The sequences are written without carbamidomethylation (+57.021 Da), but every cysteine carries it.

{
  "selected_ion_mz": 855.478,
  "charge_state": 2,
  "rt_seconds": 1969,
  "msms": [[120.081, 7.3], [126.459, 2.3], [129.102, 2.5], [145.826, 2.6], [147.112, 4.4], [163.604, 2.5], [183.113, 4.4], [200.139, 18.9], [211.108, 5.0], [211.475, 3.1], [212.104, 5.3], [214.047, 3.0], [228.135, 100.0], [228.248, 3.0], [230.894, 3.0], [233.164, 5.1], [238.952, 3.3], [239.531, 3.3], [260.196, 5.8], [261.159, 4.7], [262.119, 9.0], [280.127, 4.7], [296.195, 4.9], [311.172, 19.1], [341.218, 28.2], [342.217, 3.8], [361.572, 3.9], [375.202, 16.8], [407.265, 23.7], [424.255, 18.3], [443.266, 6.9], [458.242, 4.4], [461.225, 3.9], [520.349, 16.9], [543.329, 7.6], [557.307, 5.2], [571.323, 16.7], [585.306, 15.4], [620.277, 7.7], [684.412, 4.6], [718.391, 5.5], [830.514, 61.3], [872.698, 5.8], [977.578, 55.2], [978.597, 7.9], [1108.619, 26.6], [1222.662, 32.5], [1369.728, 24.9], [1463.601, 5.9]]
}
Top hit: INLFNMFPNVIFLK [0.60] / INLFNMFPNVIFIK [0.35]
These differ only by I and L, which have the same mass.
Precursor neutral mass: 1708.941 Da
Identified fragments (first sequence): 147.11 y1; 260.20 y2; 407.27 y3; 520.35 y4; 830.51 y7; 977.58 y8; 1108.62 y9; 1222.66 y10; 1369.73 y11; 228.14 b2; 341.22 b3; 129.10 y1-H2O; 211.11 b2-NH3; 585.31 b5-NH3; 200.14 a2; 212.10 PN internal; 233.16 LF-CO internal; 261.16 LF internal; 262.12 FN internal; 311.17 PNV internal; 375.20 NLF internal; 424.26 PNVI internal; 458.24 FPNV internal; 571.32 PNVIF internal; 684.41 PNVIFL internal; 120.08 imm. F; 342.22 b3 M+1; 978.60 y8 M+1

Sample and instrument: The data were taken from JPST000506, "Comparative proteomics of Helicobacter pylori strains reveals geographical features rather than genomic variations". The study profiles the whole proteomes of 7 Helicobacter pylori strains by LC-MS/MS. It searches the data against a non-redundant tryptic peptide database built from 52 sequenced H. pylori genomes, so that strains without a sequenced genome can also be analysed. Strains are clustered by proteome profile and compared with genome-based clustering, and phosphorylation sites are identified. The sample: organism: Helicobacter pylori. Protein digestion was performed with trypsin.